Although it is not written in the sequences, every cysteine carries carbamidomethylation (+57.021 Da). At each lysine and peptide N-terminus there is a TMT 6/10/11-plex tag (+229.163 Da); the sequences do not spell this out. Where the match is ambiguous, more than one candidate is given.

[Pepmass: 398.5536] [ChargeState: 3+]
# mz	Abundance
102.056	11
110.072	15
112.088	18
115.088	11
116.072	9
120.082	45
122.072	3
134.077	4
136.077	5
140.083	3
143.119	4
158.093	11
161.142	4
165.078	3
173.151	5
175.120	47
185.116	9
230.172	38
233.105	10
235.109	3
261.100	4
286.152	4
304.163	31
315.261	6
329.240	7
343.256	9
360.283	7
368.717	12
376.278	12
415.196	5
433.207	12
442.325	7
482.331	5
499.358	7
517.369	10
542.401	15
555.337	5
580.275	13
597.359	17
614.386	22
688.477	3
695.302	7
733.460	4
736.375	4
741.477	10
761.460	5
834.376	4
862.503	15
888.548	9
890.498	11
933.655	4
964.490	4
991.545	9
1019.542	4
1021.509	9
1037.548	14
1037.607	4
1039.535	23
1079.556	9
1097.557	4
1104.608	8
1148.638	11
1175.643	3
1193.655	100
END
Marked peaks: y_1 +R = 175.12, y_2 +E = 304.16, y_3 +E = 433.21, y_4 +F = 580.28, y_5 +D = 695.30, b_1 +I = 343.26, b_2 +R = 499.36, b_3 +D = 614.39, b_4 +F = 761.46, b_5 +E = 890.50, b_6 +E = 1019.54, y_1-NH3 = 158.09, y_2-H2O = 286.15, y_3-H2O = 415.20, y_6-NH3 = 834.38, b_2-NH3 = 482.33, b_3-NH3 = 597.36, a_1 = 315.26, a_4 = 733.46, a_5 = 862.50, a_6 = 991.55, precursor = 1193.66, imm(E) = 102.06, imm(R-NH3) = 112.09, imm(F) = 120.08, cleaved tag = 230.17
Plausible peptides:
- IRDFEER (0.99)
Error: -1.1 ppm; Cleavages seen: 6 of 6; Source protein: Acetoin:2,6-dichlorophenolindophenol oxidoreductase subunit alpha (acoA, P27745); Species: Cupriavidus necator; Peptide ends: one end was not made by the enzyme

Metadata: Species: Cupriavidus necator H16. Sample conditions: strain: H16; material: cells. Peptides were generated by digestion with trypsin. Run on Q Exactive. Fragment peaks have been charge-reduced to 1+ wherever their charge could be determined.